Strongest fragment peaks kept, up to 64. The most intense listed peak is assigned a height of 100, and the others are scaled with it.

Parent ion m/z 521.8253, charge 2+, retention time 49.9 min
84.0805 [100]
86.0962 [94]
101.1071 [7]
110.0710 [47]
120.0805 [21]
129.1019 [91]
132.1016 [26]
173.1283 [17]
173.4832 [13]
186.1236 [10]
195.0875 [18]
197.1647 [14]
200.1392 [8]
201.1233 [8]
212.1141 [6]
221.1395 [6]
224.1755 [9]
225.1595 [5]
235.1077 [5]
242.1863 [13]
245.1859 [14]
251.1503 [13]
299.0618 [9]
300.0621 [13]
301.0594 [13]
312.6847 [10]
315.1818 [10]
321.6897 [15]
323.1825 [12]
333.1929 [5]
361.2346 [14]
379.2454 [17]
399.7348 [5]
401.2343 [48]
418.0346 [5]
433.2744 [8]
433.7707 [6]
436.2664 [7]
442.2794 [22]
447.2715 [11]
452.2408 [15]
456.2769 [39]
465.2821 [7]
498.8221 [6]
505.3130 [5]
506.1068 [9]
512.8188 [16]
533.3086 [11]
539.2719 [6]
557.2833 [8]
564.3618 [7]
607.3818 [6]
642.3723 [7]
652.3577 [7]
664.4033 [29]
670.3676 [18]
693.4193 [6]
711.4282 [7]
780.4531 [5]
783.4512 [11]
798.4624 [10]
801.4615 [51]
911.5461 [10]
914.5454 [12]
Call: KLHGKFSLI (very strong, 99%)
PTMs: none
Elemental formula: C50H83N13O11
Calculated mass: 1041.6335 Da
Mass error: +2.4 ppm
Share of listed intensity explained: 68%
Bond coverage: 8 of 8
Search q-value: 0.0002
Protein: Kinesin-like protein KIF2A (KIF2A, O00139)
Position in protein: 448-456
Measured neutral mass: 1041.636 Da
Order taken from the database: none
Peak identities:
84.0805  Imm-K-NH3
86.0962  Imm-L/I
101.1071  a1
110.0710  Imm-H
120.0805  Imm-F
132.1016  y1
173.1283  SL-CO internal
186.1236  GK internal
195.0875  HG internal
201.1233  SL internal
224.1755  b2-H2O
225.1595  b2-NH3
235.1077  FS internal
242.1863  b2
245.1859  y2
251.1503  LH internal
323.1825  HGK internal
333.1929  GKF internal
361.2346  b3-H2O
379.2454  b3
399.7348  b7 2+
401.2343  y7 2+
436.2664  b4
447.2715  b8-H2O 2+
456.2769  b8 2+
512.8188  p-H2O 2+
564.3618  b5
607.3818  y5
664.4033  y6
693.4193  b6-H2O
711.4282  b6
780.4531  b7-H2O
783.4512  y7-H2O
798.4624  b7
801.4615  y7
911.5461  b8
914.5454  y8

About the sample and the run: The specimen is from Homo sapiens. The sample: run type: fraction series; strain: SK-N-MC expressing HLA-A*02:01; material: cells; health: Ewing sarcoma; treatment: interferon gamma; dose: 100 IU/mL; time: 24 h; extract: HLA class I peptides (bb7.2 immunoprecipitation); fraction: 3. The experiment did not involve protease digestion of the sample. Acquisition: HCD on Orbitrap Fusion.